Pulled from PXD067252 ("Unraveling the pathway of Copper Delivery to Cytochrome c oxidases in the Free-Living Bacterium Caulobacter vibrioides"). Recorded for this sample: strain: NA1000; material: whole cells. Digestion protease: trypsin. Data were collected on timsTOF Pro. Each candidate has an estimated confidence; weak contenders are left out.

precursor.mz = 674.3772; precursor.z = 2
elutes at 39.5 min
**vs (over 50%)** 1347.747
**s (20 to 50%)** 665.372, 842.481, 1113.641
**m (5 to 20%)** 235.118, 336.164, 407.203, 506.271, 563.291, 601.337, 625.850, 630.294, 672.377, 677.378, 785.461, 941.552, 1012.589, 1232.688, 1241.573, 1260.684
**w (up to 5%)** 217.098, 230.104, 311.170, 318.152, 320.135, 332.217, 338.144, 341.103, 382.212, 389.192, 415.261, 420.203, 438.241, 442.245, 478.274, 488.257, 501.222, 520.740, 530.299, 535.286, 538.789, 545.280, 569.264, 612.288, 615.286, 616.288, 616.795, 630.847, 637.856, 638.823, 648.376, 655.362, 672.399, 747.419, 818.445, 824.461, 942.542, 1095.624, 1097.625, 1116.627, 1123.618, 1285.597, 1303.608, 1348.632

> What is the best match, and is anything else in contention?
#1 PHTAVGLAAAQGVR	very strong, 99%

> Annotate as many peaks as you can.
mz,ion
235.118,b2
318.152,b3-18
336.164,b3
389.192,b4-18
407.203,b4
442.245,y4-17
478.274,a5
488.257,b5-18
506.271,b5
530.299,y5
545.280,b6-18
563.291,b6
601.337,y6
625.850,y13^2+
665.372,precursor-18^2+
672.377,y7
747.419,b8
785.461,y8
818.445,b9
842.481,y9
941.552,y10
1012.589,y11
1095.624,y12-18
1113.641,y12
1232.688,y13-18
1347.747,precursor

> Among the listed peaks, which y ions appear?
y5, y6, y7, y8, y9, y10, y11, y12 and y13.

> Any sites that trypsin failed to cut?
No missed cleavages.